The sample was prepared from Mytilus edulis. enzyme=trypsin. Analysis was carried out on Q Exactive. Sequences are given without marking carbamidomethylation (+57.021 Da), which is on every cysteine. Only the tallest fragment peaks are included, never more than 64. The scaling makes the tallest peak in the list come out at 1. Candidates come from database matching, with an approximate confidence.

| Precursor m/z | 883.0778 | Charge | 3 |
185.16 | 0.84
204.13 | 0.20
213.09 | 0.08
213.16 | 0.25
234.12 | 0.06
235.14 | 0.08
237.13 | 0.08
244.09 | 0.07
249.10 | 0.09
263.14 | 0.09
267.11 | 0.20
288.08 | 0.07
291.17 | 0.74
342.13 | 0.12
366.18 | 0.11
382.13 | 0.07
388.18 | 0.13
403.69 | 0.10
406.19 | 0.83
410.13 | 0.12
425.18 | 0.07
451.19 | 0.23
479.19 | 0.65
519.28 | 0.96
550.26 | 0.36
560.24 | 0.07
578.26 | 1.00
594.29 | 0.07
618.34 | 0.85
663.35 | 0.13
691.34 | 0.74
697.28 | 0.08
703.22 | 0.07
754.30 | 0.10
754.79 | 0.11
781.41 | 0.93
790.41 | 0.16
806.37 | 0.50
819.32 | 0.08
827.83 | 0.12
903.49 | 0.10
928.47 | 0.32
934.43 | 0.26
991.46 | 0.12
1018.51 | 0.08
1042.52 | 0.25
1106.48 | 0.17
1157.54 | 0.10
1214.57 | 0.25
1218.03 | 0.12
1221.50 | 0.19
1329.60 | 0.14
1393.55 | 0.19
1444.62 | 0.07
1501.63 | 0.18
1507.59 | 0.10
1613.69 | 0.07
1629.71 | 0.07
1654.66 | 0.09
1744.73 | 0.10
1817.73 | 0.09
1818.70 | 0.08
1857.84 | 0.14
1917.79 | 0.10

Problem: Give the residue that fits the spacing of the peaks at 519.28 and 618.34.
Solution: A residue mass of 99.07, that of valine (V), matches the observed gap of 99.06.

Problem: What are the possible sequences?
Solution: VLPDEHVIDQGDDGDNFYVIDSGK
Confidence: secure

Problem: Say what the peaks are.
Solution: 185.16: a2, 204.13: y2, 213.09: int PD, 213.16: b2, 235.14: int YV-CO, 237.13: int HV, 244.09: int DQ, 249.10: int EH-H2O, 263.14: int YV, 267.11: int EH, 288.08: int GDD, 291.17: y3, 342.13: int PDE, 366.18: int EHV, 382.13: int DEH, 388.18: y4-H2O, 406.19: y4, 425.18: int NFY, 479.19: int PDEH, 519.28: y5, 578.26: int PDEHV, 618.34: y6, 663.35: a6, 691.34: b6, 781.41: y7, 790.41: b7, 903.49: b8, 928.47: y8, 1018.51: b9, 1042.52: y9, 1157.54: y10, 1214.57: y11, 1218.03: y22^2, 1329.60: y12, 1444.62: y13, 1501.63: y14, 1629.71: y15, 1744.73: y16

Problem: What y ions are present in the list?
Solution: y2, y3, y4, y5, y6, y7, y8, y9, y10, y11, y12, y13, y14, y15, y16 and y22.

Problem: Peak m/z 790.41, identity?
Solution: It is b7 at m/z 790.41: the first 7 residues (VLPDEHV), charge 1+.

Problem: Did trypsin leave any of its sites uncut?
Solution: None were missed.